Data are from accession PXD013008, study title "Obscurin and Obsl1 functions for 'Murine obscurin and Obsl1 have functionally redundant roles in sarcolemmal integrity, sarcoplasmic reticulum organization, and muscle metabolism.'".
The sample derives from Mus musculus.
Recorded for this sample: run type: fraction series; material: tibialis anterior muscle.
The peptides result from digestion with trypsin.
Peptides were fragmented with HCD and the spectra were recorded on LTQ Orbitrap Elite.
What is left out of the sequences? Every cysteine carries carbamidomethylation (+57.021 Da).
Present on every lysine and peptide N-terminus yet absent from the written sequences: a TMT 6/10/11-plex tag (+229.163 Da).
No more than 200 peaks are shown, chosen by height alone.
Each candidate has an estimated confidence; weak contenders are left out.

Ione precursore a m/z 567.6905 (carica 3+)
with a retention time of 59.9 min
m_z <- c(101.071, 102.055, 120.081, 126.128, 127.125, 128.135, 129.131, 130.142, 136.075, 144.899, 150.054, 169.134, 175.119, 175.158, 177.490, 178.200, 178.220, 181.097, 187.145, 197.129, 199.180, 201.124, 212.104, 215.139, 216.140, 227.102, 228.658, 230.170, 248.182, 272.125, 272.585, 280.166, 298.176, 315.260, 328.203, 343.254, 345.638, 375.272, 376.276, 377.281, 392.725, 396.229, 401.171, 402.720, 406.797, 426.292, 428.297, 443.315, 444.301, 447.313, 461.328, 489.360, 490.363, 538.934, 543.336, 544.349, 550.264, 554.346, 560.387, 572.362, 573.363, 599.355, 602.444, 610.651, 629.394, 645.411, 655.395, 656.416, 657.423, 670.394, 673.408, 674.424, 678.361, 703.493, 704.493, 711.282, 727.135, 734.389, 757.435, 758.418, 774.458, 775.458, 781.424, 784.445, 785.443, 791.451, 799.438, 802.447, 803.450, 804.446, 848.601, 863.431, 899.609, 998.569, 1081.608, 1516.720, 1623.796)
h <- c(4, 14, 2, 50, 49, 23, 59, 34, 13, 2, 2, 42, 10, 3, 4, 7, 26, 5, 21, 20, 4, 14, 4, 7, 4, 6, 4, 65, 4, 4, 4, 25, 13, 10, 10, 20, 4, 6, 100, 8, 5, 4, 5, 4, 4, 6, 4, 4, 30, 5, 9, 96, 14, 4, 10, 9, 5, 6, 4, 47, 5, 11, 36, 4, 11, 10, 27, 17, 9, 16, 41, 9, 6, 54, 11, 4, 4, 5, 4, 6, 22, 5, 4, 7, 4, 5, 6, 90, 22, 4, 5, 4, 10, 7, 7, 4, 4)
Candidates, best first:
  LTQTEPVTLIK, secure, 99%
Modified residues: only the fixed ones; Theoretical neutral mass: 1700.0490 Da; Bond coverage: 9 of 10; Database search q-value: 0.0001; Species: Mus musculus; Neutral mass: 1700.050 Da; Residues whose order the peaks leave open: P6-V7
Assignments: Imm-Q (101.071); Imm-E (102.055); tag reporter (126.128); tag reporter (127.125); tag reporter (128.135); tag reporter (129.131); tag reporter (130.142); int(PV-CO) (169.134); int(TL-CO) (187.145); int(PV) (197.129); int(VT) (201.124); int(TL) (215.139); int(EP) (227.102); cleaved tag (230.170); int(PVT-H2O) (280.166); int(PVT) (298.176); a1 (315.260); b1 (343.254); y1 (376.276); y1 isotope (377.281); b2-H2O (426.292); b2 (444.301); y2 (489.360); y2 isotope (490.363); b3-H2O (554.346); b3 (572.362); b3 isotope (573.363); y3 (602.444); y9++ (629.394); a4 (645.411); b4-H2O (655.395); b4 (673.408); y4 (703.493); y4 isotope (704.493); a5 (774.458); a5 isotope (775.458); b5-H2O (784.445); b5-H2O isotope (785.443); b5 (802.447); b5 isotope (803.450); b5 2nd isotope (804.446); y6 (899.609); b7 (998.569); b8-H2O (1081.608)